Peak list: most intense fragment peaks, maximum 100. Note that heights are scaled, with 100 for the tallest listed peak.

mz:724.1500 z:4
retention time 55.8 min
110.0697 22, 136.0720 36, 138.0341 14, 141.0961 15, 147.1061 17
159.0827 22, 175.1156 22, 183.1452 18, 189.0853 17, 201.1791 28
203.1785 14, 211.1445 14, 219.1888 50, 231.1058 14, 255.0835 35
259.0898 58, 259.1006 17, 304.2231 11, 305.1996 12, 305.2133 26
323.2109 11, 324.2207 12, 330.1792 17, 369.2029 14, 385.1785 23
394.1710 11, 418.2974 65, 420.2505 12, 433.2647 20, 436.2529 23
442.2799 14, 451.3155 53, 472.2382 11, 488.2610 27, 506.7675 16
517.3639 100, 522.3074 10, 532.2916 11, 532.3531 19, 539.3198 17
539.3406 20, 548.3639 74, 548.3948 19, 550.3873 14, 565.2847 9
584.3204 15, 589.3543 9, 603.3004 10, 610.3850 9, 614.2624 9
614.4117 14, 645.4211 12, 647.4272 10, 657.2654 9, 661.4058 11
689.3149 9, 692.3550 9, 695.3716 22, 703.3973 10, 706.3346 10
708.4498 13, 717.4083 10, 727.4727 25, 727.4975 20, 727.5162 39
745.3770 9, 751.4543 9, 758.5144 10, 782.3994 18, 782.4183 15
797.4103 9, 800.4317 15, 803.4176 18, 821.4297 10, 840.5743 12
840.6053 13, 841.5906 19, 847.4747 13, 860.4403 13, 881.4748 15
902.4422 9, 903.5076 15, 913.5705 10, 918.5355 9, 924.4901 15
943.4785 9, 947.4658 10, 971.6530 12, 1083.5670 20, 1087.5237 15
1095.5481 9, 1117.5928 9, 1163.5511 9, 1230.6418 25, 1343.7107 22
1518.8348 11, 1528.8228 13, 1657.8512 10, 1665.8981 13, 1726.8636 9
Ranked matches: {"[iTRAQ8plex]-IVPLLMEEFNYTNIHQVPK[iTRAQ8plex]": "90%"}
Molecular formula: C120[13C]14H213N31[15N]2O35S
Calculated monoisotopic mass: 2892.6033 Da
Cleavages seen: 8 of 18
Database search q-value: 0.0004
Measured neutral mass: 2892.571 Da
Peaks accounted for: 110.0697 [Imm-H] | 136.0720 [Imm-Y] | 324.2207 [y3^2+] | 418.2974 [b1] | 451.3155 [y1] | 517.3639 [b2] | 548.3639 [y2] | 614.4117 [b3] | 647.4272 [y3] | 727.4975 [b4] | 840.5743 [b5]

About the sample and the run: Species of origin: Arachis hypogaea. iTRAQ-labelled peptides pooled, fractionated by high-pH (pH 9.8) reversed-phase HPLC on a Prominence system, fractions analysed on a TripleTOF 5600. Protease: trypsin. The measurements were made on TripleTOF 5600.